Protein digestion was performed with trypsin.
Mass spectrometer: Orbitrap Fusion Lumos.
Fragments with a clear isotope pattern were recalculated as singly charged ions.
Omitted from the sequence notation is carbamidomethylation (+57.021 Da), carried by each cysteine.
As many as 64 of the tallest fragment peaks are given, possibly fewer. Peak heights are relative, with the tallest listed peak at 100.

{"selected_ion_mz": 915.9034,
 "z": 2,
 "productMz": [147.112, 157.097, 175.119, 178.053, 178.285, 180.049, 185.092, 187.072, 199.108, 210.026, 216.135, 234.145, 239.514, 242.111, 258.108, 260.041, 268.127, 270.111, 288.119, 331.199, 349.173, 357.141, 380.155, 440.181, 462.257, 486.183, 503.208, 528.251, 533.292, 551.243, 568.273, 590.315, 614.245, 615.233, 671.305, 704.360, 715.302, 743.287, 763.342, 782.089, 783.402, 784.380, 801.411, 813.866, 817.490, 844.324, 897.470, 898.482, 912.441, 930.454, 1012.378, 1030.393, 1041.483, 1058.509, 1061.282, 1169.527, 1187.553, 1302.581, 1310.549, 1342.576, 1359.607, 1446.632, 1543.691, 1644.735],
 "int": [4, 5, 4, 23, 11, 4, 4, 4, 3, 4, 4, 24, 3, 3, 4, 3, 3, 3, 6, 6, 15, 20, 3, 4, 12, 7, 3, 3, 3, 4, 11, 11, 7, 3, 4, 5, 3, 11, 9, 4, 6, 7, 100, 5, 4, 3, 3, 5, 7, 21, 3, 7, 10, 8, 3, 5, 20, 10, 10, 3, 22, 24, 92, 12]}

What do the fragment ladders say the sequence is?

A precursor at m/z 915.9034 with charge 2+ means a neutral mass of 1829.792 Da.

The y series is read from the C-terminus and starts from water plus a proton (19.018):
y1 147.112: +128.094 = K
y2 234.145: +87.033 = S
y3 349.173: +115.028 = D
y4 462.257: +113.084 = L/I
y5 533.292: +71.035 = A
y6 590.315: +57.023 = G
y7 704.360: +114.045 = N
y8 801.411: +97.051 = P
y9 930.454: +129.043 = E
y10 1058.509: +128.055 = Q
y11 1187.553: +129.044 = E
y12 1302.581: +115.028 = D
y13 1359.607: +57.026 = G
y14 1446.632: +87.025 = S
y15 1543.691: +97.059 = P
y16 1644.735: +101.044 = T
From the last y ion to the intact peptide (MH+): 186.06 = a gap that could be W, or A + D, or E + G

Here is the b series, read from the N-terminus and starting from a proton (1.007):
b? 187.072: +186.065 = a gap that could be W, or A + D, or E + G
b? 288.119: +101.047 = T
b? 1030.393: +742.274 = a gap, not read here

So far the sequence reads <gap 186.065>TPSGDEQEPNGALDSK, with masses in place of the unread parts. Each L may be isoleucine.

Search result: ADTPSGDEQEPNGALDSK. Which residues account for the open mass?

- AD: calculated 186.064, observed 186.065
Peptide mass: 1829.792 Da (calculated).

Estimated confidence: firm
Marked peaks: 147.112 = y(1) +K | 234.145 = y(2) +S | 349.173 = y(3) +D | 462.257 = y(4) +L | 533.292 = y(5) +A | 590.315 = y(6) +G | 704.360 = y(7) +N | 801.411 = y(8) +P | 930.454 = y(9) +E | 1058.509 = y(10) +Q | 1187.553 = y(11) +E | 1302.581 = y(12) +D | 1359.607 = y(13) +G | 1446.632 = y(14) +S | 1543.691 = y(15) +P | 1644.735 = y(16) +T | 187.072 = b(2) +AD | 288.119 = b(3) +T | 1030.393 = b(10) | 216.135 = y(2)-H2O | 783.402 = y(8)-H2O | 784.380 = y(8)-NH3 | 912.441 = y(9)-H2O | 1041.483 = y(10)-NH3 | 1342.576 = y(13)-NH3 | 671.305 = y(13)-H2O^2 | 715.302 = y(14)-NH3^2 | 763.342 = y(15)-H2O^2 | 813.866 = y(16)-H2O^2 | 270.111 = b(3)-H2O | 1012.378 = b(10)-H2O | 157.097 = internal PS-CO | 185.092 = internal PS | 199.108 = internal TP | 242.111 = internal PSG | 258.108 = internal EQ | 357.141 = internal PSGD | 486.183 = internal PSGDE | 568.273 = internal PNGALD | 614.245 = internal PSGDEQ